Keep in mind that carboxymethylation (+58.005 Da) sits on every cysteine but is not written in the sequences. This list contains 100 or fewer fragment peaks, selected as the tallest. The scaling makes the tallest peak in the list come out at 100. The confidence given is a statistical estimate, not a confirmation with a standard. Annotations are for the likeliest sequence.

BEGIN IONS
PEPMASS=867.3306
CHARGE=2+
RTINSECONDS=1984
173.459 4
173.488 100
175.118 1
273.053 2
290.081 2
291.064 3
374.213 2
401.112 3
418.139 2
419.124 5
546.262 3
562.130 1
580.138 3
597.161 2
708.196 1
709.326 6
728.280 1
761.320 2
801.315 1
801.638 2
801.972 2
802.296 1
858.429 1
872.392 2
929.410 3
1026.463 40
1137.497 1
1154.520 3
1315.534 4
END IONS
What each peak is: 175.118 [y1] | 273.053 [b2-H2O] | 290.081 [internal-QC] | 291.064 [b2] | 374.213 [y3] | 401.112 [b3-H2O] | 418.139 [internal-QCQ] | 419.124 [b3] | 546.262 [y5] | 562.130 [b4-H2O] | 580.138 [b4] | 708.196 [b5] | 709.326 [y6] | 872.392 [y7] | 929.410 [y8] | 1026.463 [y9] | 1137.497 [y10-NH3] | 1154.520 [y10] | 1315.534 [y11]
Possible sequences:
  CEQCQPGYYGDAQR [99%]
Formula: C70H100N20O28S2; Calculated monoisotopic mass: 1732.6457 Da; Error: +0.5 ppm; Cleavages seen: 10 of 13; Residues the ladder does not order: C1-E2, G10-D11, A12-Q13

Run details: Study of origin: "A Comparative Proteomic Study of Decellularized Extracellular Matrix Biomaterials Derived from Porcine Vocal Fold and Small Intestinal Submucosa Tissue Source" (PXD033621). organism=Sus scrofa. Experimental condition: material: vocal fold; treatment: native (not decellularized). The protease used was trypsin. Note that the instrument was Orbitrap Fusion.